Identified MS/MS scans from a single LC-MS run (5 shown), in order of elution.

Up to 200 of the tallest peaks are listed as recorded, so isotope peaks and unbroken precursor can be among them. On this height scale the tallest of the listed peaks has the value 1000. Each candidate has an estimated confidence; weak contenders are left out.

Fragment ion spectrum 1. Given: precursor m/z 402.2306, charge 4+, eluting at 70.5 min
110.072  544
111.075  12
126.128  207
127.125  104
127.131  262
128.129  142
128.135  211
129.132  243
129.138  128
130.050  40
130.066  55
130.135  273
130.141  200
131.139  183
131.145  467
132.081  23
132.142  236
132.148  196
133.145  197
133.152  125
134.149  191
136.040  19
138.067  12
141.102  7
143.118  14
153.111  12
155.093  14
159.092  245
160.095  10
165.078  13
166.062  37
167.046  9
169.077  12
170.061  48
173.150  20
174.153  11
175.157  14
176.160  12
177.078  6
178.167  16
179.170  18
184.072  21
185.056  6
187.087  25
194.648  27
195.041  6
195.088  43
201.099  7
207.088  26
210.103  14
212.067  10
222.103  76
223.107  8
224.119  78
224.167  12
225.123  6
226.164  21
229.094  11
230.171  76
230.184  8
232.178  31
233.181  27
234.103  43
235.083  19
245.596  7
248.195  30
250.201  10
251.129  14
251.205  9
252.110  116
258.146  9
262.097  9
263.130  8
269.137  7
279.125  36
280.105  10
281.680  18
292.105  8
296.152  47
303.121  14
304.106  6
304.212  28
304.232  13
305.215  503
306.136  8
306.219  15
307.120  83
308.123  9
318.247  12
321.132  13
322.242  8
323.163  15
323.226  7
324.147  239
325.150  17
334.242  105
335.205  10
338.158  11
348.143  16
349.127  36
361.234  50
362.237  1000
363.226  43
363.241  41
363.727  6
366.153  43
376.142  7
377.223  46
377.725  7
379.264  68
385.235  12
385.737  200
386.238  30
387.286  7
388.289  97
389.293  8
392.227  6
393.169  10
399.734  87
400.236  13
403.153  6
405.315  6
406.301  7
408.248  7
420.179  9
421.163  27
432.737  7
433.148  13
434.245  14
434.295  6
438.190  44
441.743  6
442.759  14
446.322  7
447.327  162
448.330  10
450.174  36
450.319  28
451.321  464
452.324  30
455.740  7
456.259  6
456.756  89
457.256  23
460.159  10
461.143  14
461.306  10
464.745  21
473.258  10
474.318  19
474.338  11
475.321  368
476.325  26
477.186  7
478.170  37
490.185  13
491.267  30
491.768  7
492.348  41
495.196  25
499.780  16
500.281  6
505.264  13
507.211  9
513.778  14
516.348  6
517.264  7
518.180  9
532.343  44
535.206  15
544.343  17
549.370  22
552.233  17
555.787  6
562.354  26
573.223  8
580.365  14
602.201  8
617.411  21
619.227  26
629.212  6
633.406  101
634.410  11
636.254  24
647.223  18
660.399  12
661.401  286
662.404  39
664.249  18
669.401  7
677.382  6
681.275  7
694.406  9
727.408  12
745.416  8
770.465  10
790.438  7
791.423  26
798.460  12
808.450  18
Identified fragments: 451.321: y_1 +K(+304.21), 226.164: y_1^2, 580.365: y_2 +E, 694.406: y_3 +N, 808.450: y_4 +N, 473.258: y_5^2 +H, 362.237: b_1 +(+304.21)-G, 475.321: b_2 +I, 661.401: b_3 +W, 798.460: b_4 +H, 399.734: b_4^2, 456.756: b_5^2 +N, 513.778: b_6^2 +N, 434.295: y_1-17, 562.354: y_2-18, 281.680: y_2-18^2, 677.382: y_3-17, 790.438: y_4-18, 791.423: y_4-17, 464.745: y_5-17^2, 505.264: b_6-17^2, 334.242: a_1, 447.327: a_2, 633.406: a_3, 770.465: a_4, 201.099: NN-28 internal, 229.094: NN internal, 252.110: HN internal, 296.152: WH-28 internal, 324.147: WH internal, 366.153: HNN internal, 438.190: WHN internal, 495.196: HNNE internal, 552.233: WHNN internal, 110.072: Imm-H, 159.092: Imm-W, 305.215: cleaved tag, 126.128: tag reporter, 127.125: tag reporter, 127.131: tag reporter, 128.129: tag reporter, 128.135: tag reporter, 129.132: tag reporter, 129.138: tag reporter, 130.135: tag reporter, 130.141: tag reporter, 131.139: tag reporter, 131.145: tag reporter, 132.142: tag reporter, 132.148: tag reporter, 133.145: tag reporter, 133.152: tag reporter, 134.149: tag reporter, 111.075: Imm-H isotope, 160.095: Imm-W isotope, 306.219: cleaved tag isotope, 325.150: WH internal isotope, 363.241: b_1 isotope, 400.236: b_4^2 isotope, 448.330: a_2 isotope, 452.324: y_1 isotope, 457.256: b_5^2 isotope, 476.325: b_2 isotope, 634.410: a_3 isotope, 662.404: b_3 isotope
Sequences that fit:
1) (+304.21)-GIWHNNEK(+304.21) - 0.99
Modified residues: a TMTpro tag on the N-terminus and a TMTpro tag on K8; Theoretical neutral mass: 1604.8920 Da; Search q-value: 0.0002; Stretches of unproven order: none

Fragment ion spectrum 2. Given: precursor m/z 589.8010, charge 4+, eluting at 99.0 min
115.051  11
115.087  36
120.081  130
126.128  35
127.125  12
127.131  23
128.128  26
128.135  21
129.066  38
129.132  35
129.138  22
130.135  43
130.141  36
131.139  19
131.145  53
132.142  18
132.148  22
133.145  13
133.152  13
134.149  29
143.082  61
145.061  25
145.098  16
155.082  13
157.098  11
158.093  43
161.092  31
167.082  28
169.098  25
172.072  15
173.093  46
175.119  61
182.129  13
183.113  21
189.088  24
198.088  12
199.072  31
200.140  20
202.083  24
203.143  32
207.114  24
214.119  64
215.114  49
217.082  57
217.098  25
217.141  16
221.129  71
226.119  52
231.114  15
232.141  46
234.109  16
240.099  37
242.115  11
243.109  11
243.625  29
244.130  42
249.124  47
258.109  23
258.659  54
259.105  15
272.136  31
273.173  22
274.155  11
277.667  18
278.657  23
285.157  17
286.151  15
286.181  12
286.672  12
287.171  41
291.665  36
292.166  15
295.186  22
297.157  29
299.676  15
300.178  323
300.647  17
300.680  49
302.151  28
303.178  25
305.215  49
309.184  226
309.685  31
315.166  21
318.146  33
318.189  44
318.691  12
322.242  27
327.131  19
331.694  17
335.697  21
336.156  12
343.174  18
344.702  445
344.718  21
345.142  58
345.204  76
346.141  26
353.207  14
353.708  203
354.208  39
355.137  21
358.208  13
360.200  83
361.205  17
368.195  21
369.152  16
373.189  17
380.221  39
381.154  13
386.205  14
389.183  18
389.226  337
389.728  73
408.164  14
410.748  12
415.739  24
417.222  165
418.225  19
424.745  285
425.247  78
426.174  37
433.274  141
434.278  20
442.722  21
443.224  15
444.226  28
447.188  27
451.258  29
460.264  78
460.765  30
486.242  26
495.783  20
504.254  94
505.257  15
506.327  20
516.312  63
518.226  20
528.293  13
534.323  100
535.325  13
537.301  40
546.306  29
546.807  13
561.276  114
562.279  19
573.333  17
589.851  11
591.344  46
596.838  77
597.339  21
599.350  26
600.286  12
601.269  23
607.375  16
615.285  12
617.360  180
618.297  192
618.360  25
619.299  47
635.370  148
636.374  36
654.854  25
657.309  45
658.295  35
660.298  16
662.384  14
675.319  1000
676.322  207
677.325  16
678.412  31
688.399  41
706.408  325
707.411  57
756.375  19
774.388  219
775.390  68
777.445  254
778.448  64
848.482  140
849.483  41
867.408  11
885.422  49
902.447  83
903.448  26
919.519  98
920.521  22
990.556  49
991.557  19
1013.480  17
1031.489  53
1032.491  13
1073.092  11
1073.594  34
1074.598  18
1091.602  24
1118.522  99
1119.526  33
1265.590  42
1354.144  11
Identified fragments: 175.119: y_1 +R, 232.141: y_2 +G, 303.178: y_3 +A, 360.200: y_4 +G, 417.222: y_5 +G, 504.254: y_6 +S, 561.276: y_7 +G, 618.297: y_8 +G, 675.319: y_9 +G, 774.388: y_10 +V, 902.447: y_11 +Q, 1031.489: y_12 +E, 1118.522: y_13 +S, 1265.590: y_14 +F, 433.274: b_1 +(+304.21)-Q, 534.323: b_2 +T, 635.370: b_3 +T, 706.408: b_4 +A, 777.445: b_5 +A, 848.482: b_6 +A, 919.519: b_7 +A, 990.556: b_8 +A, 1091.602: b_9 +T, 158.093: y_1-17, 215.114: y_2-17, 286.151: y_3-17, 343.174: y_4-17, 486.242: y_6-18, 243.625: y_6-18^2, 272.136: y_7-18^2, 600.286: y_8-18, 601.269: y_8-17, 300.647: y_8-18^2, 657.309: y_9-18, 658.295: y_9-17, 756.375: y_10-18, 885.422: y_11-17, 442.722: y_11-18^2, 1013.480: y_12-18, 516.312: b_2-18, 617.360: b_3-18, 688.399: b_4-18, 1073.594: b_9-18, 506.327: a_2, 607.375: a_3, 678.412: a_4, 115.051: GG internal, 115.087: AA-28 internal, 129.066: GA internal, 143.082: AA internal, 145.061: GS internal, 145.098: TA-28 internal, 155.082: TA-18 internal, 157.098: VG internal, 172.072: GGG internal, 173.093: TA internal, 189.088: SE-28 internal, 199.072: SE-18 internal, 202.083: GGS internal, 214.119: AAA internal, 217.082: SE internal, 221.129: TF-28 internal, 226.119: TAA-18 internal, 231.114: TF-18 internal, 240.099: EQ-18 internal, 243.109: GGAG internal, 244.130: TAA internal, 249.124: TF internal, 258.109: EQ internal, 259.105: GGGS internal, 285.157: QVG internal, 315.166: TAAA internal, 318.146: TFS-18 internal, 327.131: SEQ-18 internal, 336.156: TFS internal, 345.142: SEQ internal, 120.081: Imm-F, 305.215: cleaved tag, 126.128: tag reporter, 127.125: tag reporter, 127.131: tag reporter, 128.128: tag reporter, 128.135: tag reporter, 129.132: tag reporter, 129.138: tag reporter, 130.135: tag reporter, 130.141: tag reporter, 131.139: tag reporter, 131.145: tag reporter, 132.142: tag reporter, 132.148: tag reporter, 133.145: tag reporter, 133.152: tag reporter, 134.149: tag reporter, 346.141: SEQ internal isotope, 361.205: y_4 isotope, 418.225: y_5 isotope, 434.278: b_1 isotope, 443.224: y_11-18^2 isotope, 505.257: y_6 isotope, 535.325: b_2 isotope, 562.279: y_7 isotope, 618.360: b_3-18 isotope, 619.299: y_8 isotope, 636.374: b_3 isotope, 676.322: y_9 isotope, 677.325: y_9 2nd isotope, 707.411: b_4 isotope, 775.390: y_10 isotope, 778.448: b_5 isotope, 849.483: b_6 isotope, 903.448: y_11 isotope, 920.521: b_7 isotope, 991.557: b_8 isotope, 1032.491: y_12 isotope, 1074.598: b_9-18 isotope, 1119.526: y_13 isotope
Sequences that fit:
1) (+304.21)-QTTAAAAATFSEQVGGGSGGAGR - 0.99
Modified residues: a TMTpro tag on the N-terminus; Theoretical neutral mass: 2355.1740 Da; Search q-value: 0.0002; Stretches of unproven order: none

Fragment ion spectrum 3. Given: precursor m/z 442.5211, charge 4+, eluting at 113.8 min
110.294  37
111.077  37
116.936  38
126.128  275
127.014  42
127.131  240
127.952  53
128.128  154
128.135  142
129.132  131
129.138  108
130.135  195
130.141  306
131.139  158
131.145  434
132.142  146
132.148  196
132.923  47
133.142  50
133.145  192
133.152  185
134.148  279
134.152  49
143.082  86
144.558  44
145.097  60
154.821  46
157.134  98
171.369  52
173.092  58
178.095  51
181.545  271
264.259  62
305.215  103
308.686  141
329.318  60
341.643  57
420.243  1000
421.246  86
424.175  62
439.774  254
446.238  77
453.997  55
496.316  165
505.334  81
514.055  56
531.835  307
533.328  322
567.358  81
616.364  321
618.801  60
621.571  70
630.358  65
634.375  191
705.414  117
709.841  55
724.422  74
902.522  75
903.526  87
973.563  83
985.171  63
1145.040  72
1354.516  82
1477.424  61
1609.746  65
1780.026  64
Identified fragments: 439.774: y_5^2, 496.316: y_6^2 +L, 531.835: y_7^2 +A, 567.358: y_8^2 +A, 420.243: b_1 +(+304.21)-D, 533.328: b_2 +I, 634.375: b_3 +T, 705.414: b_4 +A, 616.364: b_3-18, 505.334: a_2, 143.082: AA internal, 145.097: TA-28 internal, 173.092: TA internal, 305.215: cleaved tag, 126.128: tag reporter, 127.131: tag reporter, 128.128: tag reporter, 128.135: tag reporter, 129.132: tag reporter, 129.138: tag reporter, 130.135: tag reporter, 130.141: tag reporter, 131.139: tag reporter, 131.145: tag reporter, 132.142: tag reporter, 132.148: tag reporter, 133.142: tag reporter, 133.145: tag reporter, 133.152: tag reporter, 134.148: tag reporter, 134.152: tag reporter, 421.246: b_1 isotope
Sequences that fit:
1) (+304.21)-DITAALAAERK(+304.21) - 0.99
Modified residues: a TMTpro tag on the N-terminus and a TMTpro tag on K11; Theoretical neutral mass: 1766.0547 Da; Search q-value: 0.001; Stretches of unproven order: A7-K11

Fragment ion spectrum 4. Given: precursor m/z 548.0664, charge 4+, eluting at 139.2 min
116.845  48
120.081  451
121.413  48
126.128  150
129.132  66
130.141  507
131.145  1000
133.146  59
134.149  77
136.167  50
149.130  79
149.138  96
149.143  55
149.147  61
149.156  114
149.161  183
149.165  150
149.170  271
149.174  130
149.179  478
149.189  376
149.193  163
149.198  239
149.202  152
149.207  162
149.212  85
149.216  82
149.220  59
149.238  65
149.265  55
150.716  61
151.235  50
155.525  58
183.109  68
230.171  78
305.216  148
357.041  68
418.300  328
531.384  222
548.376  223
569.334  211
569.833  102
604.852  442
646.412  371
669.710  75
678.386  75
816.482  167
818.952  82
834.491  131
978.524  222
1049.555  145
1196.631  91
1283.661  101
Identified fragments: 569.334: y_7^2, 604.852: y_8^2 +A, 678.386: y_9^2 +F, 418.300: b_1 +(+304.21)-L, 531.384: b_2 +L, 646.412: b_3 +D, 834.491: b_5 +TS, 816.482: b_5-18, 120.081: Imm-F, 305.216: cleaved tag, 126.128: tag reporter, 129.132: tag reporter, 130.141: tag reporter, 131.145: tag reporter, 133.146: tag reporter, 134.149: tag reporter, 569.833: y_7^2 isotope
Sequences that fit:
1) (+304.21)-LLDTSFASSERLNK(+304.21) - 0.90
Modified residues: a TMTpro tag on the N-terminus and a TMTpro tag on K14; Theoretical neutral mass: 2188.2349 Da; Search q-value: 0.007; Stretches of unproven order: T4-S5, S8-K14

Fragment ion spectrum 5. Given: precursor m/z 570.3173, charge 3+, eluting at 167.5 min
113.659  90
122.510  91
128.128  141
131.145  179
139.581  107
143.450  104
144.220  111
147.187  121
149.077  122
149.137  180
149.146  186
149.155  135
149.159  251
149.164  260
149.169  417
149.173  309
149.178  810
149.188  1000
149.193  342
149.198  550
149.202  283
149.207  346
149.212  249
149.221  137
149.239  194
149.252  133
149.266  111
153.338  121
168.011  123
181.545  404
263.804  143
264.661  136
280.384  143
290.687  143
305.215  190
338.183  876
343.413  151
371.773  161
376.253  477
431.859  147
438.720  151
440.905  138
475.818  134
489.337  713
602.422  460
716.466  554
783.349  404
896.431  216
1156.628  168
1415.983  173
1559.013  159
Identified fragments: 338.183: y_2 +YR, 783.349: y_6, 896.431: y_7 +L, 376.253: b_1 +(+304.21)-A, 489.337: b_2 +I, 602.422: b_3 +L, 716.466: b_4 +N, 305.215: cleaved tag, 128.128: tag reporter, 131.145: tag reporter
Sequences that fit:
1) (+304.21)-AILNPLCQVDYR - 0.99
Modified residues: a TMTpro tag on the N-terminus; Theoretical neutral mass: 1707.9303 Da; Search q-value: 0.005; Stretches of unproven order: C7-D10, Y11-R12

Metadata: The sample was taken from Mus musculus. Experimental condition: strain: Ts65Dn x B6C3F1 offspring; material: cerebral cortex synaptic fraction; extract: Triton-insoluble synaptic fraction. The peptides come from proteins digested with trypsin. For these measurements the instrument was Orbitrap Fusion.